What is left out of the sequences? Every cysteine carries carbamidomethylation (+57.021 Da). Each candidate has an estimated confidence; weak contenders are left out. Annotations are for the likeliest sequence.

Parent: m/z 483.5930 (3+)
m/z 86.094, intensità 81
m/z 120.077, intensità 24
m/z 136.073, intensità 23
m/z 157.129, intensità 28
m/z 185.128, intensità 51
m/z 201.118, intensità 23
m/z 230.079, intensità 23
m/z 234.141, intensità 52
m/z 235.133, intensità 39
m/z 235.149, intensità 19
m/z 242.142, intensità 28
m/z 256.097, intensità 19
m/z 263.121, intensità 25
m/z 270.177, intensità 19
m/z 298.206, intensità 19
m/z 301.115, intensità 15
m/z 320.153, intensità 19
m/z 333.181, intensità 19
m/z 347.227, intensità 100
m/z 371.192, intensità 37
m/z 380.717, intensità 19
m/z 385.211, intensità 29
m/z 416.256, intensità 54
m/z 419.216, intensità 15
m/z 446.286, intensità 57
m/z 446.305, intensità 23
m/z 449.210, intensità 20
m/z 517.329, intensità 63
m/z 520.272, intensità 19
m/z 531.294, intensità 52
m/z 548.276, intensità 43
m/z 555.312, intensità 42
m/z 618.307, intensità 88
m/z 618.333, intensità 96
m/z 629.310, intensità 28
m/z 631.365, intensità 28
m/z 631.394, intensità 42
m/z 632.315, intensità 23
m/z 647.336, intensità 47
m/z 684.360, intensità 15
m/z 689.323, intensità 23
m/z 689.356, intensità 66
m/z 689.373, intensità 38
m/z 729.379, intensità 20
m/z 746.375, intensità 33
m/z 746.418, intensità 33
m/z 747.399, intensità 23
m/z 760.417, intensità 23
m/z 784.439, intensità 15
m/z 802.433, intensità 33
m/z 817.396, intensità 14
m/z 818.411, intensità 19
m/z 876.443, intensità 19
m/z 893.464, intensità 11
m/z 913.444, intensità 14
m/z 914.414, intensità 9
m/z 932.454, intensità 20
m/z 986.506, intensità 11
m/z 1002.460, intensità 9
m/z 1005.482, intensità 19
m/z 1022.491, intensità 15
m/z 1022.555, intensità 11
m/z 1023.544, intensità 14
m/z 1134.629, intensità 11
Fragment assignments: 416.256 [y3], 531.294 [y4], 618.333 [y5], 689.356 [y6], 802.433 [y7], 548.276 [b5], 647.336 [b6], 760.417 [b7], 784.439 [y7-18], 235.149 [a2], 520.272 [a5], 86.094 [imm. L/I], 136.073 [imm. Y]
Peptide matches:
1) YVDIGVLASDLQR | 99%
Modified residues: none
Chemical formula: C64H105N17O21
Bond coverage: 6 of 12
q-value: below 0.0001
From protein: Nuclear valosin-containing protein-like (NVL, O15381)
Neutral mass: 1447.757 Da

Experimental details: Source species: Homo sapiens. Sample details: strain: 585A1 induced pluripotent stem cell line; material: cells. The peptides come from proteins digested with trypsin. Instrument for these spectra: TripleTOF 5600.